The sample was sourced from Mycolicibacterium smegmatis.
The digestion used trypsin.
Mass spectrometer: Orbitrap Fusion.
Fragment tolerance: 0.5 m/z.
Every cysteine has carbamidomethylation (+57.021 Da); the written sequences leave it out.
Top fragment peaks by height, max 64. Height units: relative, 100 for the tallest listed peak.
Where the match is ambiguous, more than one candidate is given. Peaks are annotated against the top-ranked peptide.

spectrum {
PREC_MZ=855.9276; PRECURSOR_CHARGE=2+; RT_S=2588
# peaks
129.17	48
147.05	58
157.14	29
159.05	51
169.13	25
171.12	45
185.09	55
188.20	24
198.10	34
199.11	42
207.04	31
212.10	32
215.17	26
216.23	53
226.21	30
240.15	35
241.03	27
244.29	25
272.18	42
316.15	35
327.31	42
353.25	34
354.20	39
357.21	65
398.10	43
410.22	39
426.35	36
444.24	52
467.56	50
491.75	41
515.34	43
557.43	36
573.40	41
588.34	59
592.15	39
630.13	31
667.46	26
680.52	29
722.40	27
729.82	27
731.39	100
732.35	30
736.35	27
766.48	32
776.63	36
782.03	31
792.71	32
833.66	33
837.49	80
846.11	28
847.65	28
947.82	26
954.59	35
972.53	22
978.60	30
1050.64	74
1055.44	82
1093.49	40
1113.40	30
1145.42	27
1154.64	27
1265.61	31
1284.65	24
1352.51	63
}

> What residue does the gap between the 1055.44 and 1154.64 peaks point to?
The difference is 99.20, which corresponds to valine (V), residue mass 99.07.

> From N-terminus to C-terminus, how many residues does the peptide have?
Residue count: 17.

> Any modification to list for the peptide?
No, nothing to report.

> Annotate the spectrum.
y1+ +K at 147.05, y2+ +P at 244.29, y5+ +PSC at 588.34, y9+ at 954.59, y10+ +T at 1055.44, y11+ +V at 1154.64, b2+ +SA at 159.05, b5+ +VAD at 444.24, y1-H2O+ at 129.17, y2-H2O+ at 226.21, b3-H2O+ at 240.15, prec-NH3++ at 847.65

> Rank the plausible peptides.
SAVADLVTAGTHPSCPK
Chance of being right: 99%

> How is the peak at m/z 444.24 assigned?
The peak at m/z 444.24 belongs to b5+, i.e. the first 5 residues (SAVAD), charge 1+.